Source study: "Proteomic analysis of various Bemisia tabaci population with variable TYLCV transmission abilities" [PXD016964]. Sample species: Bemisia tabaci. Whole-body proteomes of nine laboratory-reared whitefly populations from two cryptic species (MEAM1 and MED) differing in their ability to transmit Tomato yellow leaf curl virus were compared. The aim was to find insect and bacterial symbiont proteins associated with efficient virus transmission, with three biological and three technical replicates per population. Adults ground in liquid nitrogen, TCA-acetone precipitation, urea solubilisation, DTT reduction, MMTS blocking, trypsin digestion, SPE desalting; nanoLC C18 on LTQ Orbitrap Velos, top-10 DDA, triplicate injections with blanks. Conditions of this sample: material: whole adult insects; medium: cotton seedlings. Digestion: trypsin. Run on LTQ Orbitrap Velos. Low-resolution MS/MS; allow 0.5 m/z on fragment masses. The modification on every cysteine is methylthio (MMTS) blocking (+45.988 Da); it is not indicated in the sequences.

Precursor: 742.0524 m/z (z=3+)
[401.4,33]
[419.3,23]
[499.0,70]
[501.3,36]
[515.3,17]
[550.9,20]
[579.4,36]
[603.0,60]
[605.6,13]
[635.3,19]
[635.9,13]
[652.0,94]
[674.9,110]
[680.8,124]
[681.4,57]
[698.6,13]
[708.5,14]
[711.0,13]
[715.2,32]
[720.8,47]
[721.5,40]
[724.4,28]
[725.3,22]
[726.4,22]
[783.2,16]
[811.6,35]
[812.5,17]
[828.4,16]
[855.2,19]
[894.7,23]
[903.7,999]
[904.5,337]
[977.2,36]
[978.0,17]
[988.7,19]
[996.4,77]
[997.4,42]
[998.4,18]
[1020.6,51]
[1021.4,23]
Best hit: LASM(ox)PSGGAVAAAGAPAGGAPAAEKK - 0.90
Mass error: +1.6 ppm; Bonds covered: 6 of 25; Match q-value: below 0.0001; Source protein: Large ribosomal subunit protein P2 (BEMITA_LOCUS4854, A0A9P0EZK1); Position in protein: 61-86; Precursor neutral mass: 2223.135 Da; Stretches of unproven order: L1-A2, P5-S6, G7-G14, P16-K26
Marked peaks: 996.4 = y11+, 811.6 = y20++, 903.7 = y22++, 977.2 = y23++, 652.0 = y23+++, 1020.6 = y24++, 680.8 = y24+++, 579.4 = b14++, 674.9 = y24-H2O+++ or y24-NH3+++, 997.4 = y11+ isotope